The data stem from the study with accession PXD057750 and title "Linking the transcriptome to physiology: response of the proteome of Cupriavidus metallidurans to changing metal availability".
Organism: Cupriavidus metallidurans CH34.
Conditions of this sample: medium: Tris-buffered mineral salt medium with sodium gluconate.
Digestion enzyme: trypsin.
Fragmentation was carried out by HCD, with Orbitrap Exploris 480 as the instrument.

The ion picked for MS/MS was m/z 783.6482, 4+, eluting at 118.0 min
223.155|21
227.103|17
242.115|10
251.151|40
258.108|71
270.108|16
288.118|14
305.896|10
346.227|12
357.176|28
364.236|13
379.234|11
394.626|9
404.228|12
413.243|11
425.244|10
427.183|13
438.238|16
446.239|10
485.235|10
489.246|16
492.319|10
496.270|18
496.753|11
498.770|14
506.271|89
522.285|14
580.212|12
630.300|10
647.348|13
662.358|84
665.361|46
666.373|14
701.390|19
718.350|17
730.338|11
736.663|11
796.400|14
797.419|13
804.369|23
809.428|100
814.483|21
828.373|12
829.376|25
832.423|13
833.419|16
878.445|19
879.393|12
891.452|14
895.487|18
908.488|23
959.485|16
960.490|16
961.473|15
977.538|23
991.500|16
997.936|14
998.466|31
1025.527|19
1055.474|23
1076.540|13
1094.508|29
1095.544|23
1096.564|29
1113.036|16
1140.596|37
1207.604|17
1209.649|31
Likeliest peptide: HLIATEPETIDGKPESAFTGEVFGVPSFR
Certainty: 90%
PTMs: none
Monoisotopic mass: 3130.5611 Da
Precursor error: +0.8 ppm
Share of listed intensity explained: 38%
Organism: Cupriavidus metallidurans
Measured neutral mass: 3130.564 Da
Interpreted peaks:
506.271: y4
662.358: y6 +GV
809.428: y7 +F
908.488: y8 +V
251.151: b2 +HL
364.236: b3 +I
665.361: b6 +ATE
891.452: b8 +PE
446.239: b8^2+
496.753: b9^2+ +T
489.246: y4-NH3
1076.540: y10-H2O
346.227: b3-H2O
647.348: b6-H2O
960.490: b18-NH3^2+
223.155: a2
270.108: internal ESA-H2O
288.118: internal ESA